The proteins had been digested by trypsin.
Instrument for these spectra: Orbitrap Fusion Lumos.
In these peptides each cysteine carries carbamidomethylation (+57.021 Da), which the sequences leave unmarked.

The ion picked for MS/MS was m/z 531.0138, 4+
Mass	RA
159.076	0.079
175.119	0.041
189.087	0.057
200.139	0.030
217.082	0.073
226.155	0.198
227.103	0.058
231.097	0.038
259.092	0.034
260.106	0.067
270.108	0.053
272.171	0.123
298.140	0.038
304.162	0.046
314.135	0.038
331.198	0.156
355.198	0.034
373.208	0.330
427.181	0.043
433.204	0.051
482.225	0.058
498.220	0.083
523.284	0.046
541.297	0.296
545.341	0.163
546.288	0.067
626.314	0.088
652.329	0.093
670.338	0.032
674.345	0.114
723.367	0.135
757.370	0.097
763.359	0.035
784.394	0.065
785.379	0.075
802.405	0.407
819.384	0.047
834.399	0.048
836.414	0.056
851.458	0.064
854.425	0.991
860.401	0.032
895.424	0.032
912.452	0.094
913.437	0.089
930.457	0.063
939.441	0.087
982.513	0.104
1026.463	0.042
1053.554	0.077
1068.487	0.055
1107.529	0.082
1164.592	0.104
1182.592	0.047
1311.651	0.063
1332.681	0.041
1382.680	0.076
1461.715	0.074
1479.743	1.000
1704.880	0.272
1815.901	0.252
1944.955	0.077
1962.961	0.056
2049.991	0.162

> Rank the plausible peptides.
1) ASEEPKPAEEAKPSEPAPEK (99%)

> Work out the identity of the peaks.
159.076 is b2, 189.087 is int. SE-28, 200.139 is int. AK, 217.082 is int. SE, 226.155 is int. PK, 227.103 is int. EP, 231.097 is int. EE-28, 259.092 is int. EE, 270.108 is b3-18, 298.140 is int. PAE, 314.135 is int. PSE, 355.198 is y3-18, 373.208 is y3, 427.181 is int. PAEE, 482.225 is int. PSEPA, 498.220 is int. PAEEA, 523.284 is y5-18, 541.297 is y5, 626.314 is int. PAEEAK, 652.329 is y6-18, 670.338 is y6, 757.370 is y7, 836.414 is y8-18, 854.425 is y8, 939.441 is b9, 982.513 is y9, 1053.554 is y10, 1068.487 is b10, 1164.592 is y11-18, 1182.592 is y11, 1311.651 is y12, 1382.680 is y13, 1461.715 is y14-18, 1479.743 is y14, 1704.880 is y16, 1815.901 is y17-18, 1944.955 is y18-18, 1962.961 is y18, 2049.991 is y19
Likely interfering peptide: MQQQLEER [z=2] - 175.119 is y1, 260.106 is b2, 304.162 is y2, 433.204 is y3, 546.288 is y4, 674.345 is y5, 802.405 is y6, 930.457 is y7